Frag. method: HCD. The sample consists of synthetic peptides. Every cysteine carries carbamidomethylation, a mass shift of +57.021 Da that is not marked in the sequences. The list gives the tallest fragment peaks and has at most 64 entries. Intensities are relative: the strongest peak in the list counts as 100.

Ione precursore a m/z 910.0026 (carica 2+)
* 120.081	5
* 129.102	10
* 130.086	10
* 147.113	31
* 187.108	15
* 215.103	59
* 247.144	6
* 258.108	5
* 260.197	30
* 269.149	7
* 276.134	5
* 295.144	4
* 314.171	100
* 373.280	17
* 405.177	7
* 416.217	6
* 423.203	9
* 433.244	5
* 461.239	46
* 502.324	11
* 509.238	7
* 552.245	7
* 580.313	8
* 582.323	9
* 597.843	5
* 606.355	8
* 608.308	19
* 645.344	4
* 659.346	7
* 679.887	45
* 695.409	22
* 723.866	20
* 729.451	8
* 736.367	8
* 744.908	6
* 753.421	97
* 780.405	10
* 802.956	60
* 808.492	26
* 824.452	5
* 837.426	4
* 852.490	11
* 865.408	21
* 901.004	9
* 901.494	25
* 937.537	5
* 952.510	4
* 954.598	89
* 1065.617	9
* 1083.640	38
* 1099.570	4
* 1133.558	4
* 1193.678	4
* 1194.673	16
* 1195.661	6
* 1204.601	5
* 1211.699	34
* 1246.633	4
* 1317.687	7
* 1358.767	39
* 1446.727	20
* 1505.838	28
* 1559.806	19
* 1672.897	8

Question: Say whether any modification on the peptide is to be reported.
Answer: No, nothing to report.

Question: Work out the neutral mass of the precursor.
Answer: 1817.991 Da = 2 × (m/z − 1.00728).

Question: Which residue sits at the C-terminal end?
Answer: It is lysine (K).

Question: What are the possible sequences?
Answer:
1. DVVFFQEPKNIELIK, probability 99%

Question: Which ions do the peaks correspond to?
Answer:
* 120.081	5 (immonium F)
* 129.102	10 (y1-H2O)
* 130.086	10 (y1-NH3)
* 147.113	31 (y1)
* 187.108	15 (a2)
* 215.103	59 (b2)
* 247.144	6 (internal VF)
* 258.108	5 (internal QE)
* 260.197	30 (y2)
* 269.149	7 (unassigned)
* 276.134	5 (internal FQ)
* 295.144	4 (internal FF)
* 314.171	100 (b3)
* 373.280	17 (y3)
* 405.177	7 (internal FQE)
* 416.217	6 (unassigned)
* 423.203	9 (internal FFQ)
* 433.244	5 (a4)
* 461.239	46 (b4)
* 502.324	11 (y4)
* 509.238	7 (unassigned)
* 552.245	7 (internal FFQE)
* 580.313	8 (a5)
* 582.323	9 (internal PKNIE)
* 597.843	5 (y10-NH3++)
* 606.355	8 (y10++)
* 608.308	19 (b5)
* 645.344	4 (unassigned)
* 659.346	7 (b11++)
* 679.887	45 (y11++)
* 695.409	22 (internal PKNIEL)
* 723.866	20 (b12++)
* 729.451	8 (y6)
* 736.367	8 (b6)
* 744.908	6 (y12-NH3++)
* 753.421	97 (y12++)
* 780.405	10 (b13++)
* 802.956	60 (y13++)
* 808.492	26 (unassigned)
* 824.452	5 (unassigned)
* 837.426	4 (unassigned)
* 852.490	11 (y14++)
* 865.408	21 (b7)
* 901.004	9 (precursor-H2O++)
* 901.494	25 (precursor-NH3++)
* 937.537	5 (unassigned)
* 952.510	4 (unassigned)
* 954.598	89 (y8)
* 1065.617	9 (unassigned)
* 1083.640	38 (y9)
* 1099.570	4 (unassigned)
* 1133.558	4 (unassigned)
* 1193.678	4 (y10-H2O)
* 1194.673	16 (y10-NH3)
* 1195.661	6 (unassigned)
* 1204.601	5 (b10)
* 1211.699	34 (y10)
* 1246.633	4 (unassigned)
* 1317.687	7 (b11)
* 1358.767	39 (y11)
* 1446.727	20 (b12)
* 1505.838	28 (y12)
* 1559.806	19 (b13)
* 1672.897	8 (b14)

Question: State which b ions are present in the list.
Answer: b2, b3, b4, b5, b6, b7, b10, b11, b12, b13 and b14.

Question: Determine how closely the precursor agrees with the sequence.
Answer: Calculated m/z: 910.0036; error: -1.1 ppm.

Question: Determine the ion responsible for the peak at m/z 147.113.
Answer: m/z 147.113 is identified as y1, representing the last residue (K), charge 1+.

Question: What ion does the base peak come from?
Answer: Assignment for m/z 314.171: b3, i.e. the first 3 residues (DVV), charge 1+.